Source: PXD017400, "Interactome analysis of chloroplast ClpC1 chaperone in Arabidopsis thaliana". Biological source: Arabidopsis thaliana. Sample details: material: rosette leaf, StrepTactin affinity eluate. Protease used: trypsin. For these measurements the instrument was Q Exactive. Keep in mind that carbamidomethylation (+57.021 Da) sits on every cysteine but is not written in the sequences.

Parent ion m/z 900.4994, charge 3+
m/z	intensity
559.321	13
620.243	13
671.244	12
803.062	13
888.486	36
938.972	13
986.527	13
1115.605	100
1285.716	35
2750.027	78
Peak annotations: y5 559.32 | y8 +ITD 888.49 | y11 +GGI 1115.61 | y13 +GI 1285.72
Best candidate: TQFGKLDILVNNAGIGGIITDAEALR (0.60) / other (0.40)